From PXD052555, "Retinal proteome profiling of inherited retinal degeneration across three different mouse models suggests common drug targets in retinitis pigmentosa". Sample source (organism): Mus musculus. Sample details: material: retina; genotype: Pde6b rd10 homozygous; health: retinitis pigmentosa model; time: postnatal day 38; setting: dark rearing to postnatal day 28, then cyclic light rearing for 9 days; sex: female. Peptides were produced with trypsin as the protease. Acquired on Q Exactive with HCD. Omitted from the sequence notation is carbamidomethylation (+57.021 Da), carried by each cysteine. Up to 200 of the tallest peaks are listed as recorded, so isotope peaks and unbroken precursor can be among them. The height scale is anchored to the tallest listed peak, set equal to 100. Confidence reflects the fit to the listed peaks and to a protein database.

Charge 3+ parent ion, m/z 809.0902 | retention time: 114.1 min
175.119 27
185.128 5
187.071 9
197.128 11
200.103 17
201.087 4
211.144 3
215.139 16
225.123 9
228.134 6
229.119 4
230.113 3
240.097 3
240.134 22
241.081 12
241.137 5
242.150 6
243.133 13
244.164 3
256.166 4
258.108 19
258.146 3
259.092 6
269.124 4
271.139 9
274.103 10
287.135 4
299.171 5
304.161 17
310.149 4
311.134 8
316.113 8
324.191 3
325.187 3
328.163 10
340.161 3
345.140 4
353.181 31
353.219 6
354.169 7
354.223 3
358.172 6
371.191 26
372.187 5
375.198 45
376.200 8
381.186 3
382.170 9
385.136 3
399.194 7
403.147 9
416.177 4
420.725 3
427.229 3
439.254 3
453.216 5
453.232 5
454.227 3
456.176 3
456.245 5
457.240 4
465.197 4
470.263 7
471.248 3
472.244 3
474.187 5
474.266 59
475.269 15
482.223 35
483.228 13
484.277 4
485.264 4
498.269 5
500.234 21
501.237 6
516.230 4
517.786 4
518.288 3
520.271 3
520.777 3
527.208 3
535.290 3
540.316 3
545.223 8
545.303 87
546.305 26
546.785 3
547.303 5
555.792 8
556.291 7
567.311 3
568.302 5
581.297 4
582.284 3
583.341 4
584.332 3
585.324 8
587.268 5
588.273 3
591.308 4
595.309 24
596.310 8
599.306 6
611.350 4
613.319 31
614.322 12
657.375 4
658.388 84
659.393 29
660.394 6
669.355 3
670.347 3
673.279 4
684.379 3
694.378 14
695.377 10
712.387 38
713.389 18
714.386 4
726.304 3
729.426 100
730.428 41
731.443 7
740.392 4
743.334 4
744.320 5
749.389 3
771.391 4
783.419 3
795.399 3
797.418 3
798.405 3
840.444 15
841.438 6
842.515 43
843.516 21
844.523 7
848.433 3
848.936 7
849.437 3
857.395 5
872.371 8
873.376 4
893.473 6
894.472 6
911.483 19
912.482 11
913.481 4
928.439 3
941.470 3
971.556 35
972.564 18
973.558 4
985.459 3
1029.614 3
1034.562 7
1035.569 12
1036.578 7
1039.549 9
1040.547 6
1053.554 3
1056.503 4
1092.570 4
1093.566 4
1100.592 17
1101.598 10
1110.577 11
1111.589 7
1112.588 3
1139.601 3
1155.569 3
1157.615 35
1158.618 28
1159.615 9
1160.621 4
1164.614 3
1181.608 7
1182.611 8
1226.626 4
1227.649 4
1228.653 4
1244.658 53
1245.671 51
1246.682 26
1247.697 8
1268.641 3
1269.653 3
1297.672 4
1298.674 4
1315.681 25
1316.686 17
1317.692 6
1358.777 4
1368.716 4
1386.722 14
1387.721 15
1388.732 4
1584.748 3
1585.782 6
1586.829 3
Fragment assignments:
175.119 → y1+
304.161 → y2+
375.198 → y3+
474.266 → y4+
545.303 → y5+
658.388 → y6+
729.426 → y7+
842.515 → y8+
971.556 → y9+
1100.592 → y10+
1157.615 → y11+
1315.681 → y13+
1386.722 → y14+
243.133 → b2+
371.191 → b3+
500.234 → b4+
613.319 → b5+
712.387 → b6+
840.444 → b7+
911.483 → b8+
1039.549 → b9+
1110.577 → b10+
1181.608 → b11+
1268.641 → b12+
287.135 → y2-NH3+
358.172 → y3-NH3+
457.240 → y4-NH3+
1139.601 → y11-H2O+
1226.626 → y12-H2O+
1297.672 → y13-H2O+
1368.716 → y14-H2O+
848.433 → y17-H2O++
225.123 → b2-H2O+
353.181 → b3-H2O+
354.169 → b3-NH3+
482.223 → b4-H2O+
595.309 → b5-H2O+
694.378 → b6-H2O+
893.473 → b8-H2O+
1092.570 → b10-H2O+
215.139 → a2+
585.324 → a5+
185.128 → int LA
187.071 → int GE
200.103 → int QA
201.087 → int AE
228.134 → int VQ
230.113 → int AAS
240.097 → int QE-H2O
241.081 → int EE-H2O
242.150 → int LQ
256.166 → int ALA
258.108 → int QE
259.092 → int EE
271.139 → int AQA
274.103 → int SGE
299.171 → int VQA
316.113 → int GEE
328.163 → int QAQ
345.140 → int ASGE
403.147 → int SGEE
427.229 → int VQAQ
470.263 → int QELV
484.277 → int LQEL
376.200 → y3+ isotope
475.269 → y4+ isotope
483.228 → b4-H2O+ isotope
501.237 → b4+ isotope
546.305 → y5+ isotope
596.310 → b5-H2O+ isotope
614.322 → b5+ isotope
659.393 → y6+ isotope
660.394 → y6+ 2nd isotope
695.377 → b6-H2O+ isotope
713.389 → b6+ isotope
714.386 → b6+ 2nd isotope
730.428 → y7+ isotope
843.516 → y8+ isotope
844.523 → y8+ 2nd isotope
894.472 → b8-H2O+ isotope
912.482 → b8+ isotope
913.481 → b8+ 2nd isotope
972.564 → y9+ isotope
1040.547 → b9+ isotope
1093.566 → b10-H2O+ isotope
1101.598 → y10+ isotope
1111.589 → b10+ isotope
1112.588 → b10+ 2nd isotope
1158.618 → y11+ isotope
1159.615 → y11+ 2nd isotope
1160.621 → y11+ 3rd isotope
1182.611 → b11+ isotope
1269.653 → b12+ isotope
1298.674 → y13-H2O+ isotope
1316.686 → y13+ isotope
1317.692 → y13+ 2nd isotope
1387.721 → y14+ isotope
1388.732 → y14+ 2nd isotope
Possible sequences:
- ELQELVQAQAASGEELALAVAER (prob. 0.99)
PTMs: none; Precursor mass error: -0.4 ppm; Explained intensity: 73%; Bonds covered: 21 of 22; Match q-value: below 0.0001; Protein: Retinaldehyde-binding protein 1 (Rlbp1, Q9Z275); Organism: Mus musculus; Neutral mass: 2424.249 Da; Order not fixed by the main ion series: E1-L2